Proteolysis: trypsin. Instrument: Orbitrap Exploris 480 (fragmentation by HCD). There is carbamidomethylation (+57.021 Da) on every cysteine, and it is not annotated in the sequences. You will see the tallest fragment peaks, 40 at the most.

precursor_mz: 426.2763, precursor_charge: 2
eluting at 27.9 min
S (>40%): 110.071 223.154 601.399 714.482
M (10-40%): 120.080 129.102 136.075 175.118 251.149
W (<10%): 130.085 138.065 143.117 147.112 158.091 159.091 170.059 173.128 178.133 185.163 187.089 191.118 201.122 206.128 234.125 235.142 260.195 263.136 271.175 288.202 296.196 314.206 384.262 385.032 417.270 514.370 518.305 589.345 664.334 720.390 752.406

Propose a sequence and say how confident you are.
HLSLILR (95%)

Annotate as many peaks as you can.
175.118: y1 | 288.202: y2 | 514.370: y4 | 601.399: y5 | 714.482: y6 | 251.149: b2 | 158.091: y1-NH3 | 271.175: y2-NH3 | 384.262: y3-NH3 | 223.154: a2 | 417.270: precursor-H2O++ | 173.128: int(LS-CO) | 201.122: int(LS) | 296.196: int(LSL-H2O) | 314.206: int(LSL) | 110.071: imm(H)

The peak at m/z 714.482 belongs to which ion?
Ion: y6. m/z: 714.482. Corresponds to the last 6 residues (LSLILR), charge 1+.

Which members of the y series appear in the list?
y1, y2, y4, y5 and y6.